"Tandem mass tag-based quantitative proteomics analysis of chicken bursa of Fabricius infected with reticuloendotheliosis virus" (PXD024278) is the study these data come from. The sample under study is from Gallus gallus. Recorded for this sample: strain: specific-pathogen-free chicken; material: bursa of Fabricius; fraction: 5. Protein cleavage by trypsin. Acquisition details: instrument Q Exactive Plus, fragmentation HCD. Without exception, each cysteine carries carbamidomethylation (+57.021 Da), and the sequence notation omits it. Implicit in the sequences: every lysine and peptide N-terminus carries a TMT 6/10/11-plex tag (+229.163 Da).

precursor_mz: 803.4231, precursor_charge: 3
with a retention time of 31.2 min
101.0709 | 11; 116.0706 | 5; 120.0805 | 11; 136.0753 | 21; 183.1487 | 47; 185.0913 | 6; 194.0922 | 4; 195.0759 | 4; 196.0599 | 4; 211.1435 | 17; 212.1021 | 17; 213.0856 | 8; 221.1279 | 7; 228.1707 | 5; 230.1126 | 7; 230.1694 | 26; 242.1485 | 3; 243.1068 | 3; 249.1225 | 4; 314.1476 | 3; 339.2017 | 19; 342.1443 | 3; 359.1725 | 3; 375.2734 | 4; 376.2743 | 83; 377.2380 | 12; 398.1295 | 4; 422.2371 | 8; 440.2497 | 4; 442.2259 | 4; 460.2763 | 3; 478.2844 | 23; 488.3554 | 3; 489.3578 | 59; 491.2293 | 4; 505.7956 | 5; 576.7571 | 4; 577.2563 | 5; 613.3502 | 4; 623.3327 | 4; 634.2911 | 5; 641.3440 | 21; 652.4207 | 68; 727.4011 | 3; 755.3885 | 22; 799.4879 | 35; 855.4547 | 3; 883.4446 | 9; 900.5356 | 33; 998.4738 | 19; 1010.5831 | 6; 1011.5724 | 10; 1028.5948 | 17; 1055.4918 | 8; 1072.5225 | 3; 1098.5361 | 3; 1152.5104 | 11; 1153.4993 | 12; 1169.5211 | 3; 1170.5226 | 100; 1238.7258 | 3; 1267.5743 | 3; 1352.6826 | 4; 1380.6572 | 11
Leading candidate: FTYNQDGDPIQTFYIK
Posterior probability: 99%
Runners-up: none close
Chemical formula: C107[13C]8H168N22[15N]2O32; Theoretical neutral mass: 2407.2466 Da; Error: +0.4 ppm; Explained intensity: 90%; Cleavages seen: 15 of 15; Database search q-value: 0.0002; Source protein: Sad1 and UNC84 domain containing 2 (SUN2, A0A8V0YMK5); Position in protein: 646-661; Protein's organism: Gallus gallus; Neutral mass: 2407.247 Da; Order taken from the database: none
Ions assigned:
y1 376.27
y2 489.36
y3 652.42
y4 799.49
y5 900.54
y6 1028.59
y8 1238.73
b1 377.24
b2 478.28
b3 641.34
b4 755.39
b5 883.44
b6 998.47
b7 1055.49
b8 1170.52
b9 1267.57
b10 1380.66
y6-H2O 1010.58
y6-NH3 1011.57
y6-H2O 2+ 505.80
b2-H2O 460.28
b3-H2O 623.33
b8-H2O 1152.51
b8-NH3 1153.50
a3 613.35
a5 855.45
PI-CO internal 183.15
DP-CO internal 185.09
PI internal 211.14
QT-H2O internal 212.10
DP internal 213.09
TF-CO internal 221.13
QT internal 230.11
IQ internal 242.15
NQ internal 243.11
TF internal 249.12
PIQ internal 339.20
PIQT internal 440.25
immonium Q 101.07
immonium F 120.08
immonium Y 136.08
cleaved tag 230.17